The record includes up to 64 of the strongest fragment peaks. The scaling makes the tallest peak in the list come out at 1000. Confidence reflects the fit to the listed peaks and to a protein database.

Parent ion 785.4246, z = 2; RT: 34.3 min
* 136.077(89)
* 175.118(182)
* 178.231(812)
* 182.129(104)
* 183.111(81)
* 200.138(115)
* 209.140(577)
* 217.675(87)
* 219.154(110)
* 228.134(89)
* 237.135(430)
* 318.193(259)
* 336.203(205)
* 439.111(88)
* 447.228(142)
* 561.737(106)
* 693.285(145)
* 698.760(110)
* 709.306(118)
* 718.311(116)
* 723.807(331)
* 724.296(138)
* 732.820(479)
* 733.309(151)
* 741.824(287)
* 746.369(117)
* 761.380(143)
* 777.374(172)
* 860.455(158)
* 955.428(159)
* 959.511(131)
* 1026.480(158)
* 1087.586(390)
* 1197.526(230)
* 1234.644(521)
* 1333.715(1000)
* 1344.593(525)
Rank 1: HVVFGAVVSGEDVVR
Probability correct: 0.99
Runners-up: none
Mods: none; Molecular formula: C70H112N20O21; Intensity explained: 45%; Backbone bonds with an ion: 7 of 14; Stretches of unproven order: H1-V2, G5-A6, S9-V14
Matched peaks: 175.118: y1, 209.140: a2, 228.134: internal GAV, 237.135: b2, 318.193: b3-H2O, 336.203: b3, 761.380: y7, 860.455: y8, 959.511: y9, 1087.586: y11, 1234.644: y12, 1333.715: y13

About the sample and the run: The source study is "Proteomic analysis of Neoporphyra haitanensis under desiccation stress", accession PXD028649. The biological source of the sample is Pyropia haitanensis. Recorded for this sample: material: thalli; treatment: hydrated (control). The digest was prepared with trypsin. Note that the data were acquired on Orbitrap Fusion Lumos with HCD fragmentation.